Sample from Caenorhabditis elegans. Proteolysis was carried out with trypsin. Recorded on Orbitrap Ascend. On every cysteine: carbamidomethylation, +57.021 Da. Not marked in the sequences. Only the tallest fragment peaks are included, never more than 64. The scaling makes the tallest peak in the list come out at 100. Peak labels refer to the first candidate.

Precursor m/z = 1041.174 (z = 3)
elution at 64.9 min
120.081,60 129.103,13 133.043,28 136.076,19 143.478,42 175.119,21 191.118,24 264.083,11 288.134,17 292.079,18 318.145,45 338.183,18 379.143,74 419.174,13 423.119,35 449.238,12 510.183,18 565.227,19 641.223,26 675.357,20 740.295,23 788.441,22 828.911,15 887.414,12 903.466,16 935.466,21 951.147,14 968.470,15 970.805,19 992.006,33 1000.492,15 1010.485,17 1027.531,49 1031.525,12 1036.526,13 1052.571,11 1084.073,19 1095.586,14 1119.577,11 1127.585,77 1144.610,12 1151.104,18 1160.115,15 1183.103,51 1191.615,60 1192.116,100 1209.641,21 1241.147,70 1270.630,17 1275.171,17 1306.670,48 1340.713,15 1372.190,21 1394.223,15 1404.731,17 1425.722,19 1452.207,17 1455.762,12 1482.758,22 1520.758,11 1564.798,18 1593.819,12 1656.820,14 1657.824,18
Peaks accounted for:
- 175.12: y1+ +R
- 338.18: y2+ +Y
- 675.36: y5+ +THV
- 788.44: y6+ +I
- 903.47: y7+ +D
- 1031.53: y8+ +Q
- 1144.61: y9+ +L
- 1404.73: y11+ +LM[Oxidation]
- 1656.82: y13+ +HD
- 828.91: y13++
- 935.47: y15++ +NV
- 992.01: y16++ +I
- 1027.53: y17++ +A
- 1084.07: y18++ +L
- 1127.59: y19++ +S
- 1191.62: y20++ +Q
- 1241.15: y21++ +V
- 1306.67: y22++ +M
- 1372.19: y23++ +M
- 1452.21: y24++ +C
- 968.47: y24+++
- 379.14: b3+ +AFC
- 510.18: b4+ +M
- 641.22: b5+ +M
- 740.30: b6+ +V
- 1455.76: y12-CH4SO+
- 1095.59: y19-CH4SO++
- 1183.10: y20-NH3++
- 191.12: a2+
- 264.08: CM-CO internal
- 292.08: CM internal
- 423.12: CMM internal
- 120.08: Imm-F
- 133.04: Imm-C(cam)
- 136.08: Imm-Y
- 1192.12: y20++ 13C
- 1657.82: y13+ 13C
Top candidate: AFCMMVQSLAINVHDLM[Oxidation]LQDITHVYR
Confidence: 99%
Lower-ranked matches: nothing close
Mods: oxidation on M17; Theoretical neutral mass: 3120.5017 Da; Intensity explained: 70%; Bond coverage: 19 of 25; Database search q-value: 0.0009; Measured neutral mass: 3120.500 Da